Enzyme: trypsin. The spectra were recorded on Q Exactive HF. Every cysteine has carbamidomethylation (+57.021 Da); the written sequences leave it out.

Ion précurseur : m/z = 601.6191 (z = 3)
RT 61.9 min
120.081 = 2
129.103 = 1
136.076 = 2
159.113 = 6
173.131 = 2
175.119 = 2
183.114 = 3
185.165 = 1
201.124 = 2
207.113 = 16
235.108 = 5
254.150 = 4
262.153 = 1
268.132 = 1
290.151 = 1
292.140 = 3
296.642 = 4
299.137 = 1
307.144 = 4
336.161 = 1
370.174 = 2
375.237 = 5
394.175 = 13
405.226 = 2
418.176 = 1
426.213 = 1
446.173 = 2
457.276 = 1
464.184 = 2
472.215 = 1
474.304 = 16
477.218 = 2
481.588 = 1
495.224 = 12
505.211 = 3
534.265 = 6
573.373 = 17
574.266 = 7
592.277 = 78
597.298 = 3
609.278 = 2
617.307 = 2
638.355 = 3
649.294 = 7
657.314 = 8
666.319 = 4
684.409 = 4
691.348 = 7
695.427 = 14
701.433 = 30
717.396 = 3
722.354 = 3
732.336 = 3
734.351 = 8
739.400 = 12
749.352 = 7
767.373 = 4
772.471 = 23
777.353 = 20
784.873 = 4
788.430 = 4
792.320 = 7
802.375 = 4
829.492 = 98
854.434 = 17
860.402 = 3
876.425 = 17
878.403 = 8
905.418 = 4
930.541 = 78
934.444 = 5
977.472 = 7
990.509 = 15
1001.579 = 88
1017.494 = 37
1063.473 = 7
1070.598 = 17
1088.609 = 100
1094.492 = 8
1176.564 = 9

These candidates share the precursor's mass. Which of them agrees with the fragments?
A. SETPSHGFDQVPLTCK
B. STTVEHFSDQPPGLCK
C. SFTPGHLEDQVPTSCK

Choice C, SFTPGHLEDQVPTSCK.

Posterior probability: 0.99
Explained peaks: 307.144 y2 +CK, 394.175 y3 +S, 495.224 y4 +T, 592.277 y5 +P, 296.642 y5^2, 691.348 y6 +V, 934.444 y8 +DQ, 1063.473 y9 +E, 1176.564 y10 +L, 657.314 y11^2 +H, 734.351 y13^2 +PG, 784.873 y14^2 +T, 235.108 b2 +SF, 336.161 b3 +T, 129.103 y1-H2O, 477.218 y4-H2O, 574.266 y5-H2O, 802.375 y7-NH3, 472.215 b5-H2O, 609.278 b6-H2O, 722.354 b7-H2O, 426.213 b8-H2O^2, 1094.492 b10-H2O, 207.113 a2, 292.140 internal PGH, 405.226 internal PGHL, 446.173 internal PTSC, 534.265 internal PGHLE, 649.294 internal PGHLED, 120.081 F immonium
Apparently also in the isolation window: ISATGAQVVLSR [z=2] - 175.119 y1, 201.124 b2, 262.153 y2, 375.237 y3, 474.304 y4, 573.373 y5, 701.433 y6, 772.471 y7, 829.492 y8, 930.541 y9, 1001.579 y10, 1088.609 y11